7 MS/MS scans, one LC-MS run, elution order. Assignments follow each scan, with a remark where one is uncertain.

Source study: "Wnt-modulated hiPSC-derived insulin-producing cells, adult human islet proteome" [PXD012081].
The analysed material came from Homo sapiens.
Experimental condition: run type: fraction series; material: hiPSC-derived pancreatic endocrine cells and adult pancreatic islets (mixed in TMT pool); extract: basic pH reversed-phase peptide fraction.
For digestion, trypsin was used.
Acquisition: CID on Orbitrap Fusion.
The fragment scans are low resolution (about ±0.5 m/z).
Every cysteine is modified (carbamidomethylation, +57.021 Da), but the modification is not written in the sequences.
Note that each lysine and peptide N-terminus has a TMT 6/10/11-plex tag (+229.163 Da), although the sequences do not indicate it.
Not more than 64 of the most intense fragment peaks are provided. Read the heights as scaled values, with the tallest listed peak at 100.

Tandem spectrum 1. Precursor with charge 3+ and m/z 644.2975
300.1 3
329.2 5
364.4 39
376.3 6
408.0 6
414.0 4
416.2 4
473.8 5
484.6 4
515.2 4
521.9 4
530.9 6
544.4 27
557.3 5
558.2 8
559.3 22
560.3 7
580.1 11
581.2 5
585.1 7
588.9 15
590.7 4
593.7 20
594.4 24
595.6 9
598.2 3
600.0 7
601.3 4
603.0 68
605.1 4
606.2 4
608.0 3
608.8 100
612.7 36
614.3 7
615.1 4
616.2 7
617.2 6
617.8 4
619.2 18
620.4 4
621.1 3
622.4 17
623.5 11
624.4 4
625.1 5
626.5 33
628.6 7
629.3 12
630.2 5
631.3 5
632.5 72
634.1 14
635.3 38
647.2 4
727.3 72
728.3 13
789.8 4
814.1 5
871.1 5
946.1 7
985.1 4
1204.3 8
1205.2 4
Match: GESGSP(+15.99)GENGSP(+15.99)GPMGPR
How sure: 0.65
Observed mass: 1929.871 Da
Assigned peaks: 329.2 -> y3+, 364.4 -> y7++, 416.2 -> b2+, 530.9 -> b9++, 557.3 -> y5+, 559.3 -> b10++, 593.7 -> b11-H2O++, 603.0 -> b11++, 614.3 -> y6+, 615.1 -> y6+ isotope, 619.2 -> a5+, 629.3 -> b5-H2O+, 630.2 -> b5-H2O+ isotope, 634.1 -> y13-H2O++ or y13-NH3++, 647.2 -> b5+, 727.3 -> y7+, 728.3 -> y7+ isotope

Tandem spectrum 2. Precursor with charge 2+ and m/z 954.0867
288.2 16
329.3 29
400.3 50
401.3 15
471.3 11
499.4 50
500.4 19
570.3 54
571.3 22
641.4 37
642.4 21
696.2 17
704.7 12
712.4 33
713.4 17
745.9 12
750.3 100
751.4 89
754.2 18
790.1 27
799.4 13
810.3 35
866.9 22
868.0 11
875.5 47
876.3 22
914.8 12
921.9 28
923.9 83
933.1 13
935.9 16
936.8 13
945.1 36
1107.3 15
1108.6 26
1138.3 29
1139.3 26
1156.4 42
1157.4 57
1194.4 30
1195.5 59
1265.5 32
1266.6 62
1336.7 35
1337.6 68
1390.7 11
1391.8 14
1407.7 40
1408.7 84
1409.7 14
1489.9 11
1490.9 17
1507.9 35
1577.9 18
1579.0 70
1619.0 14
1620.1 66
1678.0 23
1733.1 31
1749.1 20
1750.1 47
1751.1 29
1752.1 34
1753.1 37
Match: VAVAAASKPHVEIR selected as M+1
How sure: 0.99
Modified residues: only the fixed ones; Bond coverage: 10 of 13; From protein: Cellular retinoic acid-binding protein 1 (CRABP1, P29762); Observed mass: 1906.159 Da (M+1 peak)
Assigned peaks: 288.2 -> y2+, 329.3 -> b1+, 400.3 -> b2+, 401.3 -> b2+ isotope, 471.3 -> a3+, 499.4 -> b3+, 500.4 -> b3+ isotope, 570.3 -> b4+, 571.3 -> b4+ isotope, 641.4 -> b5+, 712.4 -> b6+, 713.4 -> b6+ isotope, 750.3 -> y6+, 799.4 -> b7+, 1265.5 -> y9+, 1336.7 -> y10+, 1390.7 -> b10+ or y11-NH3+, 1407.7 -> y11+, 1489.9 -> b11+, 1577.9 -> y13+, 1619.0 -> b12+

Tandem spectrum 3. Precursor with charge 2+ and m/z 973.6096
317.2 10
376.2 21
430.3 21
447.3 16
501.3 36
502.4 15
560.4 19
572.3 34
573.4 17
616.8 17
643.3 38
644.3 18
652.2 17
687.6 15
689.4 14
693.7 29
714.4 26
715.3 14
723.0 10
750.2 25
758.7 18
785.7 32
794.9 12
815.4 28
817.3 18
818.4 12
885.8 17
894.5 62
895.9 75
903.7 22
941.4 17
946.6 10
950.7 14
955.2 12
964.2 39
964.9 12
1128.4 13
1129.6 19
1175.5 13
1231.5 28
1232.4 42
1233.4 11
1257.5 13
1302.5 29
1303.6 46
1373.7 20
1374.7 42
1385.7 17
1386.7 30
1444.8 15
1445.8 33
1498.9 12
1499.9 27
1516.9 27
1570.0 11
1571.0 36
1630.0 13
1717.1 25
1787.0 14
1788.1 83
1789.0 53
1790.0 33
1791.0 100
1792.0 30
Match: SLAAAAGKQELAK selected as M+1
How sure: 0.98
Modified residues: only the fixed ones; Bond coverage: 11 of 12; From protein: Somatostatin (SST, P61278); Observed mass: 1945.205 Da (M+1 peak)
Assigned peaks: 317.2 -> b1+, 376.2 -> y1+, 430.3 -> b2+, 447.3 -> y2+, 501.3 -> b3+, 502.4 -> b3+ isotope, 560.4 -> y3+, 572.3 -> b4+, 573.4 -> b4+ isotope, 643.3 -> b5+, 644.3 -> b5+ isotope, 652.2 -> y8++, 687.6 -> y9++, 689.4 -> y4+, 714.4 -> b6+, 715.3 -> b6+ isotope, 723.0 -> y10++, 758.7 -> y11++, 785.7 -> b12++, 817.3 -> y5+, 964.2 -> parent-H2O++, 964.9 -> parent-NH3++, 1302.5 -> y8+, 1373.7 -> y9+, 1385.7 -> b10+, 1444.8 -> y10+, 1498.9 -> b11+, 1570.0 -> b12+

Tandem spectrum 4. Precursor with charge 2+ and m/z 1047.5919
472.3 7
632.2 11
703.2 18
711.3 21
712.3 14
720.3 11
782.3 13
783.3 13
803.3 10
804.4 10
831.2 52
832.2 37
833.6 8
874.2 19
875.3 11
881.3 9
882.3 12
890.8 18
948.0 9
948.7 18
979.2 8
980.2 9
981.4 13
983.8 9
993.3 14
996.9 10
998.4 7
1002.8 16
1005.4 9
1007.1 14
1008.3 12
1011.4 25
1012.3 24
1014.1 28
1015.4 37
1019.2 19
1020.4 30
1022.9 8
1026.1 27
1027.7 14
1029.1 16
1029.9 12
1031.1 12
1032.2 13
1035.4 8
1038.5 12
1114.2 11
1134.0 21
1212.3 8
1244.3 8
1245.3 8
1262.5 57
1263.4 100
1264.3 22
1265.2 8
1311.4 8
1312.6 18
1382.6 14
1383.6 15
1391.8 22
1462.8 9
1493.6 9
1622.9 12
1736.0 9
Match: ELCAQPGQVVAPGAVLVR selected as M+1
How sure: 0.75
Other candidates: ELCAQ(+0.98)PGQVVAPGAVLVR [0.10]
From protein: RNA polymerase II subunit A C-terminal domain phosphatase (CTDP1, Q9Y5B0); Observed mass: 2093.169 Da (M+1 peak)
Assigned peaks (top candidate): 472.3 -> b2+, 632.2 -> b3+, 703.2 -> b4+, 711.3 -> y7+, 782.3 -> y8+, 803.3 -> a5+, 831.2 -> b5+, 881.3 -> y9+, 1212.3 -> b9+, 1262.5 -> y13+, 1311.4 -> b10+, 1382.6 -> b11+

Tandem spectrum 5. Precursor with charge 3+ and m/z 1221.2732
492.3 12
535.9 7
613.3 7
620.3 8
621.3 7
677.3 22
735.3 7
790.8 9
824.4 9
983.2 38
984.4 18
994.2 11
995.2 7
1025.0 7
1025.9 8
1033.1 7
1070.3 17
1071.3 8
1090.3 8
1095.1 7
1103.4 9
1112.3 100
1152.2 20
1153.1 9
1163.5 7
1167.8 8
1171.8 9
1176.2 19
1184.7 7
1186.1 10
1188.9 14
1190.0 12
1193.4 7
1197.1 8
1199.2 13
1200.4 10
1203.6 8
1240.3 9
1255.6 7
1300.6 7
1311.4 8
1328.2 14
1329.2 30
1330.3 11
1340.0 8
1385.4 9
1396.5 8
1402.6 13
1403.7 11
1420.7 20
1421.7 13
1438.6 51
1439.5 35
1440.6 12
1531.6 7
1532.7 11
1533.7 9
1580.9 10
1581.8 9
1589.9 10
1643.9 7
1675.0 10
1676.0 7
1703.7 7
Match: VDSTEYEVASQ(+0.98)PEVETSPLGDGASPGPEQVK
How sure: 0.30
Observed mass: 3660.798 Da
Assigned peaks: 492.3 -> y7++, 535.9 -> y8++, 790.8 -> y14++, 983.2 -> y7+, 984.4 -> y7+ isotope, 1070.3 -> y8+, 1071.3 -> y8+ isotope, 1112.3 -> y20++, 1152.2 -> b8+, 1153.1 -> b8+ isotope, 1176.2 -> y21++, 1255.6 -> y23++, 1340.0 -> b24++, 1643.9 -> b30++

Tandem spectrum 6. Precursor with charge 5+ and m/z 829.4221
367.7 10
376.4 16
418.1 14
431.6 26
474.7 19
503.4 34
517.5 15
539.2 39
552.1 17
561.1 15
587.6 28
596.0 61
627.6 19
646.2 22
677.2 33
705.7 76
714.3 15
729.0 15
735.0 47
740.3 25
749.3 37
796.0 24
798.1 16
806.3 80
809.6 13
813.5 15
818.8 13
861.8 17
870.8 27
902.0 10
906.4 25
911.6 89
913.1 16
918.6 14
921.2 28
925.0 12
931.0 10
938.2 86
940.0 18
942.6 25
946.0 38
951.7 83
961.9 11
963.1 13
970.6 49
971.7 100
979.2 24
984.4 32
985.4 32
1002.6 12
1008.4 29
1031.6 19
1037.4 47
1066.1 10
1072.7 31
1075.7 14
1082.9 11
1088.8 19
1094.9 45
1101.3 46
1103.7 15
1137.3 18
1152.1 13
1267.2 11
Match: TGDPNM(+15.99)GDSAVPTHWEPYTTENSGYLEITKK selected as M+1
How sure: 0.85
Other candidates: TGDP(+15.99)NMGDSAVPTHWEPYTTENSGYLEITKK selected as M+1 [0.05]
Modified residues: oxidation on M6; Bond coverage: 16 of 30; From protein: Bile salt-activated lipase (CEL, P19835); Observed mass: 4142.074 Da (M+1 peak)
Assigned peaks (top candidate): 376.4 -> y1+, 418.1 -> y3++, 503.4 -> b3+, 677.2 -> y7++, 714.3 -> b5+, 735.0 -> y15+++, 806.3 -> y10++, 813.5 -> b14++, 870.8 -> y11++, 906.4 -> b15++, 918.6 -> b7+, 921.2 -> y12++, 951.7 -> y20+++, 1008.4 -> y22+++, 1037.4 -> y23+++, 1075.7 -> y24+++, 1094.9 -> y25+++, 1101.3 -> b18++ or y15++

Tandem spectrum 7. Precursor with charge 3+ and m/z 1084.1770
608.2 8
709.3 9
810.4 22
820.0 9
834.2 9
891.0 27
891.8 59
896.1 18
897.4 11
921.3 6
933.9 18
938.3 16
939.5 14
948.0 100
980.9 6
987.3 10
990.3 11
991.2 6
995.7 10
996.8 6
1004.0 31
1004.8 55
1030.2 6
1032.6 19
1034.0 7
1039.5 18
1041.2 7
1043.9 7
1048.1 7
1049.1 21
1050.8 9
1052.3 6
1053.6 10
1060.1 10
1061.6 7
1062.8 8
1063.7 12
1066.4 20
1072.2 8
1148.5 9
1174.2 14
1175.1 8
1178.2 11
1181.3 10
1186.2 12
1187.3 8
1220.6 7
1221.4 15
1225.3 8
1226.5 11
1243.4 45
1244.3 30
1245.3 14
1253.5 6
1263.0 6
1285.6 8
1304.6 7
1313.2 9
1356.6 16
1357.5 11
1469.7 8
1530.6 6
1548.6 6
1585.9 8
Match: no reliable match
Observed mass: 3249.509 Da